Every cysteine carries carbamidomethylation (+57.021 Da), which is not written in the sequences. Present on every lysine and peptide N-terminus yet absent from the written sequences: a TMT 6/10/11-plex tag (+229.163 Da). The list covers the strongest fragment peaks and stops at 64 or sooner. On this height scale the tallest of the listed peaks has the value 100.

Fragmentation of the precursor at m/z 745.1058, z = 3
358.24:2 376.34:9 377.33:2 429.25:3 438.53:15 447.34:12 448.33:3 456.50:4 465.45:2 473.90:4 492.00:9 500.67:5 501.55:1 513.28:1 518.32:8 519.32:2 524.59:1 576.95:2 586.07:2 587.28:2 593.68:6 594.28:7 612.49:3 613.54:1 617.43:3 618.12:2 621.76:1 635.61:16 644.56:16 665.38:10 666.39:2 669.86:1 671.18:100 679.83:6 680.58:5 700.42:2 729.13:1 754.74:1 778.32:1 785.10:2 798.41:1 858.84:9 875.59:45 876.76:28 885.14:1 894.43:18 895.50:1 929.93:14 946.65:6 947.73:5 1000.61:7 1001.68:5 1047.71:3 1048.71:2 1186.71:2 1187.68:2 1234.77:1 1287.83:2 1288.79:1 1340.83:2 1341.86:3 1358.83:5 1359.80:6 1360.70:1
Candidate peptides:
1) VLAVSETAWTAPIFAAK (confidence 99%)
Mods: only the fixed ones
Chemical formula: C100[13C]8H171N21[15N]2O27
Mass error: +1.4 ppm
Bonds covered: 9 of 16
Taxon: Paratrimastix pyriformis
Observed mass: 2232.296 Da
Ion assignments:
- 376.34: y1
- 377.33: y1 iso1
- 438.53: y6^2
- 447.34: y2
- 448.33: y2 iso1
- 473.90: y7^2
- 492.00: b8-H2O^2
- 518.32: y3
- 519.32: y3 iso1
- 612.49: b4
- 613.54: b4 iso1
- 617.43: y9^2
- 635.61: b10-H2O^2
- 644.56: b10^2
- 665.38: y4
- 666.39: y4 iso1
- 671.18: b11-H2O^2
- 679.83: b11^2
- 785.10: b13^2
- 858.84: b14^2
- 875.59: y6
- 876.76: y6 iso1
- 894.43: b15^2
- 929.93: b16^2
- 946.65: y7
- 947.73: y7 iso1
- 1000.61: b8
- 1001.68: b8 iso1
- 1047.71: y8
- 1048.71: y8 iso1
- 1186.71: b9
- 1287.83: b10
- 1288.79: b10 iso1
- 1340.83: b11-H2O
- 1358.83: b11

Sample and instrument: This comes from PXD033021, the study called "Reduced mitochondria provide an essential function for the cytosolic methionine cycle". Origin (species): Paratrimastix pyriformis. Experimental condition: material: cells; tmt channels: differential centrifugation subcellular fractions (LOPIT). The proteins were cleaved with trypsin. For these measurements the instrument was Orbitrap Fusion and fragmentation was done by CID. MS2 resolution: low (0.5 m/z tolerance).